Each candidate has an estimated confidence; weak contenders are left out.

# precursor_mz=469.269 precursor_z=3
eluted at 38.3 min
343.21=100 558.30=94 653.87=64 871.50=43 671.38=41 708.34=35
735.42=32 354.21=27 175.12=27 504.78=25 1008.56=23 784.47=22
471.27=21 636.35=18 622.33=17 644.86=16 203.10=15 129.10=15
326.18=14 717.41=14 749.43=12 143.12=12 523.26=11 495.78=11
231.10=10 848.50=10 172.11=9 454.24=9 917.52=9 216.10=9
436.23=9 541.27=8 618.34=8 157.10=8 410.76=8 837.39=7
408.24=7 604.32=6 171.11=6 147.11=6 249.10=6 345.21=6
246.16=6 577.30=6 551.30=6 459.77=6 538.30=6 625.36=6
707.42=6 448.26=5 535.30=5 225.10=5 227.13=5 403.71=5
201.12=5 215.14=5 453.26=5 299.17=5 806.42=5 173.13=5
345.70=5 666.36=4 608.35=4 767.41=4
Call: VGIQHSLLSQPAR
How sure: secure
Elemental formula: C61H104N20O18
Intensity explained: 75%
Backbone bonds with an ion: 11 of 12
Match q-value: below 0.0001
Observed mass: 1404.785 Da
Order not shown by the fragments: I3-Q4
Assignments:
343.21=100(y3) 558.30=94(y5) 653.87=64(y12++) 871.50=43(y8) 671.38=41(y6) 708.34=35(?)
735.42=32(b7) 354.21=27(?) 175.12=27(y1) 504.78=25(y9++) 1008.56=23(y9) 784.47=22(y7)
471.27=21(y4) 636.35=18(?) 622.33=17(b6) 644.86=16(y12-H2O++) 203.10=15(?) 129.10=15(a2)
326.18=14(y3-NH3) 717.41=14(b7-H2O) 749.43=12(?) 143.12=12(internal GI-CO) 523.26=11(?) 495.78=11(y9-H2O++)
231.10=10(?) 848.50=10(b8) 172.11=9(y3++) 454.24=9(y4-NH3) 917.52=9(b9-H2O) 216.10=9(internal SQ)
436.23=9(internal GIQH) 541.27=8(y5-NH3) 618.34=8(?) 157.10=8(b2) 410.76=8(?) 837.39=7(?)
408.24=7(?) 604.32=6(b6-H2O) 171.11=6(internal GI) 147.11=6(?) 249.10=6(?) 345.21=6(?)
246.16=6(y2) 577.30=6(?) 551.30=6(?) 459.77=6(?) 538.30=6(?) 625.36=6(y11++)
707.42=6(a7) 448.26=5(?) 535.30=5(b5) 225.10=5(internal HS) 227.13=5(?) 403.71=5(?)
201.12=5(internal SL) 215.14=5(?) 453.26=5(y4-H2O) 299.17=5(internal GIQ) 806.42=5(?) 173.13=5(internal SL-CO)
345.70=5(?) 666.36=4(?) 608.35=4(?) 767.41=4(?)

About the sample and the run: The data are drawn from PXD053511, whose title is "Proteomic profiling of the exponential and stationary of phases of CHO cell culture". The sample was prepared from Cricetulus griseus. The sample: strain: CHO-K1GS (non-antibody producing); material: cell pellet; medium: CD FortiCHO with 4 mM L-glutamine; treatment: cycloheximide before harvest; dose: 100 µg/ml for 5 min; time: 96 h (exponential phase). The digestion used trypsin. Run on Orbitrap Eclipse, fragmented with HCD.